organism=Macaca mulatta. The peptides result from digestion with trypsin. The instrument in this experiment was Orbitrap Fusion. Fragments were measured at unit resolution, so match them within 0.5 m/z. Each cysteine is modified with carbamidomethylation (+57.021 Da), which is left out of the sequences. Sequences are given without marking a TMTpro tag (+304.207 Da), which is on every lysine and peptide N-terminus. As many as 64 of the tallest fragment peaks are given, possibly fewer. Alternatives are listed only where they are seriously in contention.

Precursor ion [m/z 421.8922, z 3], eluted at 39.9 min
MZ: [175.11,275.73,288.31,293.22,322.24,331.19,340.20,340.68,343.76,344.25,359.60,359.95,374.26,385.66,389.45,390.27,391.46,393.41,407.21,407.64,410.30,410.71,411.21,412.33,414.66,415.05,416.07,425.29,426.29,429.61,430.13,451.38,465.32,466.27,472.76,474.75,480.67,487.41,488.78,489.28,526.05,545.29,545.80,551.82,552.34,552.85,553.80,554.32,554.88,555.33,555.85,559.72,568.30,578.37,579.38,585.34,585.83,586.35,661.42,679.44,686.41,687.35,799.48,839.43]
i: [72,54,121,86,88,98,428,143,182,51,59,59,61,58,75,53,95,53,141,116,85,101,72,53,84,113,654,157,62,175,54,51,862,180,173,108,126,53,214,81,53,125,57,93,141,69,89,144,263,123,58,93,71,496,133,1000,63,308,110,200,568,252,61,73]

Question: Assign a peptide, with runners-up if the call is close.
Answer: CITCHLR (0.99)

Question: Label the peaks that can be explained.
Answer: 585.34 -> y4, 465.32 -> b1, 416.07 -> parent-H2O+++, 686.41 -> y5, 578.37 -> b2, 340.20 -> b3++, 687.35 -> y5 isotope, 488.78 -> b5++, 679.44 -> b3, 343.76 -> y5++, 466.27 -> b1 isotope, 425.29 -> y3, 579.38 -> b2 isotope, 545.29 -> b6++, 288.31 -> y2, 661.42 -> b3-H2O, 391.46 -> y6-H2O++, 293.22 -> y4++, 839.43 -> b4, 175.11 -> y1, 568.30 -> y4-NH3, 426.29 -> y3 isotope, 799.48 -> y6

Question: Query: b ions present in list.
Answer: b1, b2, b3, b4, b5 and b6.

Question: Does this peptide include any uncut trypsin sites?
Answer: It has none.

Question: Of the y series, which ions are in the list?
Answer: y1, y2, y3, y4, y5 and y6.